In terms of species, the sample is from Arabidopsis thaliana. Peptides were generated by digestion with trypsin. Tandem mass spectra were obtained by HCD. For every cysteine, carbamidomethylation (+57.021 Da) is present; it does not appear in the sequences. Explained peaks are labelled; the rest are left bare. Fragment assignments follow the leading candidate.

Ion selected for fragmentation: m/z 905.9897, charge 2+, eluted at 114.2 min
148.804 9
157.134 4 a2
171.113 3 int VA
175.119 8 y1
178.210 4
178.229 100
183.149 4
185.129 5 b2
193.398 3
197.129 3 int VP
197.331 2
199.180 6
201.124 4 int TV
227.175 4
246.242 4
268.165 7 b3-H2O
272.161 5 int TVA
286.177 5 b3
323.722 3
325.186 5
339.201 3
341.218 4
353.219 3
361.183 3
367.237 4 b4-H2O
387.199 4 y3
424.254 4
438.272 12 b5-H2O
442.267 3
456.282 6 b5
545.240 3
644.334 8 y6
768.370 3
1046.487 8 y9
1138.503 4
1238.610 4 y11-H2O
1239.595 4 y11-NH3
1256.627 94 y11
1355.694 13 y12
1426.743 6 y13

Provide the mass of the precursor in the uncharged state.
First m/z − 1.00728, then × 2: 1809.965 Da.

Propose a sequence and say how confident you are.
ALTVAVPISWEGSIPDR
Confidence: 99%
Competing matches: none

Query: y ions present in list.
y1, y3, y6, y9, y11, y12 and y13.

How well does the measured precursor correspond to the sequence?
Calculated m/z: 905.9885; error: +1.3 ppm.